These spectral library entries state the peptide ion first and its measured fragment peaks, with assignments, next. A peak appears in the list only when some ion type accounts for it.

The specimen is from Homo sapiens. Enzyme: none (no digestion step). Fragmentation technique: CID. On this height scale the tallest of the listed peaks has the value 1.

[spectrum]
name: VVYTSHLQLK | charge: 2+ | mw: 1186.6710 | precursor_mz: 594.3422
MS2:
199.143 <0.029> [b2]
370.245 <0.039> [y3-H2O]
388.255 <0.051> [y3]
413.742 <0.033> [y7^2]
445.244 <0.029> [b4-H2O]
486.271 <0.120> [y8-H2O^2]
495.274 <1.000> [y8^2]
501.341 <0.078> [y4]
638.399 <0.087> [y5]
725.433 <0.207> [y6]
800.430 <0.038> [b7]
826.479 <0.335> [y7]
928.490 <0.064> [b8]
971.534 <0.058> [y8-H2O]
989.543 <0.472> [y8]
1041.575 <0.095> [b9]
Conf.: 0.99